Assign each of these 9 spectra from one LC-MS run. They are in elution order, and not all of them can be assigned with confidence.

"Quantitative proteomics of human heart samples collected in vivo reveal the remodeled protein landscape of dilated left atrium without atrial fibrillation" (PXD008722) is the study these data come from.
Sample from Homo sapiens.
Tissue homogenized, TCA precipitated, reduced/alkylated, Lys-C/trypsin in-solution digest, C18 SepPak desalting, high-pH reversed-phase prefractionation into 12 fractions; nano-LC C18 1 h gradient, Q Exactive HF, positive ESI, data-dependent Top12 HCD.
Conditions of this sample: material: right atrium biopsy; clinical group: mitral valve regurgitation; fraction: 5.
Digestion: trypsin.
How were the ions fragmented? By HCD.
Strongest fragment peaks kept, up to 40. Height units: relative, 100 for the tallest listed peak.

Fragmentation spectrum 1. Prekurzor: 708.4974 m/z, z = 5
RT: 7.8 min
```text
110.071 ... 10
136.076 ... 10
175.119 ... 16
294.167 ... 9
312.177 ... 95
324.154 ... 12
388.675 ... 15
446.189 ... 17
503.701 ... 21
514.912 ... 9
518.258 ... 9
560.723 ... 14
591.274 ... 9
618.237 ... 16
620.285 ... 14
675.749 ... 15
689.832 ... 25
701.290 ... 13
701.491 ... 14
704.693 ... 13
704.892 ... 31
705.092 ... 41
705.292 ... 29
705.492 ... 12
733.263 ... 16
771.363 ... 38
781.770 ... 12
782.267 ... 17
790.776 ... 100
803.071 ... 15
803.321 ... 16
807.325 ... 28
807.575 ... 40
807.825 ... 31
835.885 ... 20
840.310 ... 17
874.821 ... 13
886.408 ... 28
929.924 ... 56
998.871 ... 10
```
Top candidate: HRSHEEDDNDDDDVSTEYGHQAHRHQDHR selected as M+1
Estimated confidence: 99%
PTMs: none
Interpreted peaks: 110.071 -> Imm-H, 136.076 -> Imm-Y, 175.119 -> y1, 294.167 -> b2, 312.177 -> y2, 324.154 -> b5^2+, 388.675 -> b6^2+, 446.189 -> b7^2+, 503.701 -> b8^2+, 518.258 -> b4, 560.723 -> b9^2+, 591.274 -> y14^3+, 618.237 -> b10^2+, 620.285 -> y15^3+, 675.749 -> b11^2+, 689.832 -> y11^2+, 704.693 -> p-H2O^5+, 704.892 -> p-NH3^5+, 705.092 -> p-NH3^5+ isotope, 705.292 -> p-NH3^5+ 2nd isotope, 705.492 -> p-NH3^5+ 3rd isotope, 733.263 -> b12^2+, 771.363 -> y12^2+, 781.770 -> b13-H2O^2+, 782.267 -> b13-NH3^2+, 790.776 -> b13^2+, 835.885 -> y13^2+, 840.310 -> b14^2+, 874.821 -> b15-H2O^2+, 886.408 -> y14^2+, 929.924 -> y15^2+, 998.871 -> b17^2+

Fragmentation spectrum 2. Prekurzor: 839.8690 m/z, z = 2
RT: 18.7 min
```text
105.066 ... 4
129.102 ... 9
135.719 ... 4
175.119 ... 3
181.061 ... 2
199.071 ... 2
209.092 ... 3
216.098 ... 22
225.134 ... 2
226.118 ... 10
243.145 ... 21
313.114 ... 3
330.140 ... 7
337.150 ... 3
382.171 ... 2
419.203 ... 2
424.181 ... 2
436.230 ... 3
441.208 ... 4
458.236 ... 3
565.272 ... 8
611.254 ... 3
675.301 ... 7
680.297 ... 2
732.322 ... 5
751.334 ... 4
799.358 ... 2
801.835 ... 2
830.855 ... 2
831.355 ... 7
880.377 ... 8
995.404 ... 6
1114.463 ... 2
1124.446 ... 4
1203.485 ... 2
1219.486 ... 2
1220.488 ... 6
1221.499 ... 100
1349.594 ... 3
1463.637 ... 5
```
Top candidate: SQNKPEDEADEW(kyn)AR
Estimated confidence: 90%
PTMs: oxidation to kynurenine on W12
Interpreted peaks: 175.119 -> y1, 199.071 -> b2-NH3, 216.098 -> b2, 243.145 -> internal NK, 313.114 -> b3-NH3, 330.140 -> b3, 419.203 -> y3-NH3, 436.230 -> y3, 441.208 -> b4-NH3, 458.236 -> b4, 565.272 -> y4, 611.254 -> y10^2+, 675.301 -> y11^2+, 680.297 -> y5, 732.322 -> y12^2+, 751.334 -> y6, 799.358 -> b7, 830.855 -> p-H2O^2+, 831.355 -> p-NH3^2+, 880.377 -> y7, 995.404 -> y8, 1114.463 -> b10, 1124.446 -> y9, 1203.485 -> y10-H2O, 1221.499 -> y10, 1349.594 -> y11, 1463.637 -> y12

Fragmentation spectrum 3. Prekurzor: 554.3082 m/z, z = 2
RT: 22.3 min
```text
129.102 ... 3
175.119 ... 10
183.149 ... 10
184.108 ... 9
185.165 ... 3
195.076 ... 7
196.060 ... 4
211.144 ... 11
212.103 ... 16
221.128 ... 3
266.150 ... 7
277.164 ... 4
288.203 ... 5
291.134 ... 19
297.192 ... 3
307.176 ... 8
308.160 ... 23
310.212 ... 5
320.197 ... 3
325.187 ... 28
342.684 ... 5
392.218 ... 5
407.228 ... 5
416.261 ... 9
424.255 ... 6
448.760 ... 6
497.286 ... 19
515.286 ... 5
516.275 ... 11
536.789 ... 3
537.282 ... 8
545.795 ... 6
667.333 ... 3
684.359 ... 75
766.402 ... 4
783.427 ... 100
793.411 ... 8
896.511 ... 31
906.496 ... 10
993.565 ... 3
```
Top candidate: NPLVMHQLR
Estimated confidence: 99%
PTMs: none
Interpreted peaks: 175.119 -> y1, 183.149 -> internal PL-CO, 184.108 -> a2, 195.076 -> b2-NH3, 211.144 -> internal PL, 212.103 -> b2, 277.164 -> y4^2+, 288.203 -> y2, 297.192 -> a3, 307.176 -> b3-H2O, 308.160 -> b3-NH3, 310.212 -> internal PLV, 325.187 -> b3, 342.684 -> y5^2+, 392.218 -> y6^2+, 407.228 -> b4-NH3, 416.261 -> y3, 424.255 -> b4, 448.760 -> y7^2+, 497.286 -> y8^2+, 537.282 -> b5-H2O, 545.795 -> p-NH3^2+, 667.333 -> y5-NH3, 684.359 -> y5, 766.402 -> y6-NH3, 783.427 -> y6, 896.511 -> y7, 993.565 -> y8

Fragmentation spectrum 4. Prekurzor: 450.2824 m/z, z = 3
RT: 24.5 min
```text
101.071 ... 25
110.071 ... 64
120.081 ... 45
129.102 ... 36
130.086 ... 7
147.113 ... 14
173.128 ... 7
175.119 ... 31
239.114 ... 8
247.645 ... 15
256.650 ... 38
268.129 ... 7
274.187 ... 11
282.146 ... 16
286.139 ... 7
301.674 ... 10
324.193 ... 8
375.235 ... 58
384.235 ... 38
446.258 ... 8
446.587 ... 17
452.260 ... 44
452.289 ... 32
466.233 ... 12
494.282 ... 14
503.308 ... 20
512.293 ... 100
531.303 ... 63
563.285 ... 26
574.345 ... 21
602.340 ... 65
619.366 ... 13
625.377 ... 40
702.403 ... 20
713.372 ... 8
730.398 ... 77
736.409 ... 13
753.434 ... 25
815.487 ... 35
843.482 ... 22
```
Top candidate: TVHRLRLPLDK selected as M+1
Estimated confidence: 40%
Other possibilities: another sequence or form (confidence 60%)
Interpreted peaks: 110.071 -> Imm-H, 129.102 -> y1-H2O, 130.086 -> y1-NH3, 147.113 -> y1, 173.128 -> a2, 247.645 -> b4^2+, 494.282 -> b4

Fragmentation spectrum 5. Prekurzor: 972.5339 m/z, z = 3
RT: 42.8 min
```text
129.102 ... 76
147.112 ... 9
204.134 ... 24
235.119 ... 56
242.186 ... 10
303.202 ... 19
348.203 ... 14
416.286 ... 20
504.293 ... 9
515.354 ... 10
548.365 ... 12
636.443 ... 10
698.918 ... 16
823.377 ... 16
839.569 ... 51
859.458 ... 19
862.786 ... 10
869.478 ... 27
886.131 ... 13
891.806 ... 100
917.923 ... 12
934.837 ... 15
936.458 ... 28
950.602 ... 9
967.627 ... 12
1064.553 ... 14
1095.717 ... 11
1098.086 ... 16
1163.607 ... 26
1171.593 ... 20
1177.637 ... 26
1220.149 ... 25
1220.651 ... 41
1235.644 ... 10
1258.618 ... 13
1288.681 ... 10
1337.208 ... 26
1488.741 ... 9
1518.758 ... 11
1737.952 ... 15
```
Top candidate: IKPHLMSQELPEDWDKQPVKVLVGK selected as M+1
Estimated confidence: 99%
PTMs: none
Interpreted peaks: 129.102 -> y1-H2O, 147.112 -> y1, 204.134 -> y2, 235.119 -> internal PH, 242.186 -> b2, 303.202 -> y3, 348.203 -> internal PHL, 416.286 -> y4, 515.354 -> y5, 548.365 -> y10^2+, 636.443 -> internal PVKVLV, 698.918 -> y12^2+, 839.569 -> y8, 859.458 -> y22^3+, 869.478 -> y15^2+, 891.806 -> y23^3+, 950.602 -> y9-NH3, 967.627 -> y9, 1064.553 -> b9, 1095.717 -> y10, 1098.086 -> y19^2+, 1163.607 -> y20^2+, 1177.637 -> b10, 1220.149 -> y21^2+, 1220.651 -> y21^2+ isotope, 1288.681 -> y22^2+, 1337.208 -> y23^2+, 1518.758 -> b13, 1737.952 -> y15

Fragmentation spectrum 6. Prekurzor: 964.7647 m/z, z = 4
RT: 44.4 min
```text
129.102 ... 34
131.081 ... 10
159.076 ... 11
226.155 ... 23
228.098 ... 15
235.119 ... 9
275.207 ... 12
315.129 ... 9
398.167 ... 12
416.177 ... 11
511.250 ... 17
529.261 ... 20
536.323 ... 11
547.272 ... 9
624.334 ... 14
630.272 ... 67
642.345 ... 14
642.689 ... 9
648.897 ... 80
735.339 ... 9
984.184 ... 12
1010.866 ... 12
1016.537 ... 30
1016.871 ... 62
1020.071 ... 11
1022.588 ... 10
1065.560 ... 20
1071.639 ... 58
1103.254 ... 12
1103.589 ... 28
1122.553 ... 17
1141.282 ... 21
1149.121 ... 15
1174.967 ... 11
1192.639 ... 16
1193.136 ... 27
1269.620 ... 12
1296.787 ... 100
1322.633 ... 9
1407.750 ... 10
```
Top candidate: GTSSTLLFPHSTQLSGSNLPSSTAADPKPGLTSEVLKK selected as M+2
Estimated confidence: 90%
PTMs: none
Interpreted peaks: 129.102 -> y1-H2O, 131.081 -> a2, 159.076 -> b2, 226.155 -> internal PK, 228.098 -> b3-H2O, 235.119 -> internal PH, 275.207 -> y2, 315.129 -> b4-H2O, 416.177 -> b5-H2O, 529.261 -> b6-H2O, 536.323 -> y10^2+, 547.272 -> b6, 642.345 -> b7-H2O, 642.689 -> y19^3+, 648.897 -> y12^2+, 984.184 -> y29^3+, 1016.537 -> y30^3+, 1016.871 -> y30^3+ isotope, 1020.071 -> y20^2+, 1065.560 -> y31^3+, 1071.639 -> y10, 1103.254 -> y32^3+, 1103.589 -> y32^3+ isotope, 1149.121 -> y23^2+, 1192.639 -> y24^2+, 1193.136 -> y24^2+ isotope, 1296.787 -> y12

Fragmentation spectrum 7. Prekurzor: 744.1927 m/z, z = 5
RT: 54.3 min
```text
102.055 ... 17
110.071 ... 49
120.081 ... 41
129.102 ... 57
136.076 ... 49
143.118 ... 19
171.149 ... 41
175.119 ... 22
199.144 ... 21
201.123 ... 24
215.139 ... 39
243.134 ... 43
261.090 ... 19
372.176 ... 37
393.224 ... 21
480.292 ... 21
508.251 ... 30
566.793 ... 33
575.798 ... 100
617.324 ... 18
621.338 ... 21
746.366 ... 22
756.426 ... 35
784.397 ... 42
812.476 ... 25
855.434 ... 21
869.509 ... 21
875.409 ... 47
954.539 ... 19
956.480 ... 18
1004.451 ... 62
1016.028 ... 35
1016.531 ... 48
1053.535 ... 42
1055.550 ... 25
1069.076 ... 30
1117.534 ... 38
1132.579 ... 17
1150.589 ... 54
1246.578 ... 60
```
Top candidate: KQSLGELIGTLNAAKVPADTEVVC(cam)APPTAYIDFAR selected as M+1
Estimated confidence: 90%
PTMs: carbamidomethylation on C24
Interpreted peaks: 102.055 -> Imm-E, 120.081 -> b2-H2O^2+, 136.076 -> Imm-Y, 171.149 -> internal VV-CO, 175.119 -> y1, 199.144 -> internal VV, 201.123 -> internal SL, 215.139 -> internal TL, 243.134 -> internal EL, 393.224 -> y3, 508.251 -> y4, 566.793 -> y10-H2O^2+, 575.798 -> y10^2+, 621.338 -> y5, 756.426 -> b7, 784.397 -> y6, 812.476 -> b16^2+, 855.434 -> y7, 869.509 -> b8, 956.480 -> y8, 1053.535 -> y9, 1069.076 -> b21^2+, 1132.579 -> y10-H2O, 1150.589 -> y10

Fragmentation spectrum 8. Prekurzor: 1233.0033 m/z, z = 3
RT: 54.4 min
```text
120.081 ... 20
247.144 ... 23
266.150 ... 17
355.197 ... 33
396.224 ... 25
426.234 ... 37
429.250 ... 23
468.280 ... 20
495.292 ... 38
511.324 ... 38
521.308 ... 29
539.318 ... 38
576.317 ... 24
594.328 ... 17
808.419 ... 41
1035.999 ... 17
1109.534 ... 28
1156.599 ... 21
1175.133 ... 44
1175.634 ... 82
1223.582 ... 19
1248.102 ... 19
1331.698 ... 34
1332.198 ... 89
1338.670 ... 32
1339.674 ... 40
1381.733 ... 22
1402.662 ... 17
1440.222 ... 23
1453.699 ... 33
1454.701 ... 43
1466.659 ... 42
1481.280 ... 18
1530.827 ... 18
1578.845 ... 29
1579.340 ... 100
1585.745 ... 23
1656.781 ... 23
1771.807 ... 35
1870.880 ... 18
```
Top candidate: APSVALPVAQVPTDPGHFSVLLDVKHFSPEEIAVK selected as M+2
Estimated confidence: 55%
Other possibilities: another sequence or form (confidence 45%)
Interpreted peaks: 120.081 -> Imm-F, 355.197 -> b4, 396.224 -> internal PVAQ, 426.234 -> b5, 468.280 -> internal PSVAL, 495.292 -> internal PVAQV, 511.324 -> a6, 521.308 -> b6-H2O, 539.318 -> b6, 1156.599 -> y10, 1175.133 -> y21^2+, 1175.634 -> y21^2+ isotope, 1331.698 -> y24^2+, 1332.198 -> y24^2+ isotope, 1578.845 -> y29^2+, 1579.340 -> y29^2+ isotope

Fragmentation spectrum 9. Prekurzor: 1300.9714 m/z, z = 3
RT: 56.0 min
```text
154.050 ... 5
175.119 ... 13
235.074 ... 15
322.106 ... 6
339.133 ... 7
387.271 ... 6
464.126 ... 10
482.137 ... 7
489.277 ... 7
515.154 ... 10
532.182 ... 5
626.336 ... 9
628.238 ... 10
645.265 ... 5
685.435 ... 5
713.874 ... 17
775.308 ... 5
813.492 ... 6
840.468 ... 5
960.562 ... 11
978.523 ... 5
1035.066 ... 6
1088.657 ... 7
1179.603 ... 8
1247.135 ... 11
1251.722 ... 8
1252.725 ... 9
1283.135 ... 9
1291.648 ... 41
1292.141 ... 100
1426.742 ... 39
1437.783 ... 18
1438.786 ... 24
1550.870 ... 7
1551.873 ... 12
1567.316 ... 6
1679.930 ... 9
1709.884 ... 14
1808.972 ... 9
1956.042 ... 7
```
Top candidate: SM(ox)SC(cam)PSTGLTEDILTHIGNVASSVPVENFTIHGGLSR selected as M+1
Estimated confidence: 90%
PTMs: oxidation on M2 and carbamidomethylation on C4
Interpreted peaks: 175.119 -> y1, 235.074 -> b2, 322.106 -> b3, 464.126 -> b4-H2O, 482.137 -> b4, 489.277 -> y5, 626.336 -> y6, 713.874 -> y13^2+, 840.468 -> y8, 1426.742 -> y13, 1567.316 -> y30^2+, 1709.884 -> y33^2+